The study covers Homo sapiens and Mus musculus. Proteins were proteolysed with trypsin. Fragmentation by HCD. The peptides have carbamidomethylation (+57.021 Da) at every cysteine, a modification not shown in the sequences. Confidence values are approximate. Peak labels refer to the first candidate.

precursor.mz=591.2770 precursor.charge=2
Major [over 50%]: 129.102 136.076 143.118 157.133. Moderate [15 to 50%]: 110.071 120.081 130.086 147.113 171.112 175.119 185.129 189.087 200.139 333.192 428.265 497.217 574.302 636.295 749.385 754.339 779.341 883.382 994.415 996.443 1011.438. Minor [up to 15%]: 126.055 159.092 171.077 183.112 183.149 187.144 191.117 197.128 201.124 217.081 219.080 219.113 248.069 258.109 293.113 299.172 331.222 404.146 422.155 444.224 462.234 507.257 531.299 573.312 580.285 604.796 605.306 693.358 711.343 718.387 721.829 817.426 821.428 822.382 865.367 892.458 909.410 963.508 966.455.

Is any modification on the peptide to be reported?
No, there is none to report.

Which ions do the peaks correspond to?
129.102: y1-H2O
130.086: y1-NH3
136.076: immonium Y
143.118: a2
147.113: y1
159.092: immonium W
171.112: b2
299.172: b3
333.192: y2
404.146: internal-EYE-H2O
422.155: internal-EYE
444.224: y3-H2O
462.234: y3
497.217: y7-H2O(2+)
754.339: y5
865.367: y6-H2O
883.382: y6
994.415: y7-NH3
1011.438: y7

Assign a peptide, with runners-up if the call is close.
* GLQEYEEWK [99%]